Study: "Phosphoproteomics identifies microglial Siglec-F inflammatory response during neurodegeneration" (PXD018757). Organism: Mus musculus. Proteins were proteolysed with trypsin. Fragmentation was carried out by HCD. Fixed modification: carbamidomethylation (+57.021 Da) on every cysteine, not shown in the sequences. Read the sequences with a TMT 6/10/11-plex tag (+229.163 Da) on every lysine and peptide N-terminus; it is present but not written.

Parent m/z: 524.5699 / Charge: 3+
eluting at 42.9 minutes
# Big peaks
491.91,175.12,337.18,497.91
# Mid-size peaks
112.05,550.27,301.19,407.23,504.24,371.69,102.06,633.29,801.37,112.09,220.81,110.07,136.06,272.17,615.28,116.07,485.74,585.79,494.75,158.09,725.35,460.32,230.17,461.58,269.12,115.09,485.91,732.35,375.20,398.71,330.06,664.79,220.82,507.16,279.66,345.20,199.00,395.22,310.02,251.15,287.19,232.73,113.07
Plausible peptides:
1. DRGDS(ph)VEEAER (prob. 99%)
Calculated mass: 1570.6827 Da; Precursor mass error: +3.3 ppm; Matched intensity: 60%; Protein: Little elongation complex subunit 1 (Ice1, E9Q286); Residues: 464-474; Species: Mus musculus; Residues the ladder does not order: A9-E10
Peak annotations:
102.06: Imm-E
112.09: Imm-R-NH3
158.09: y1-NH3
175.12: y1
230.17: cleaved tag
251.15: b2++
279.66: b3++
337.18: b4++
345.20: b1
371.69: b5-H3PO4++
375.20: y3
485.74: b7-H3PO4++
491.91: precursor-H3PO4+++
504.24: y4
550.27: b8-H3PO4++
585.79: b9-H3PO4++
615.28: y5-H2O
633.29: y5
732.35: y6
801.37: y7-H3PO4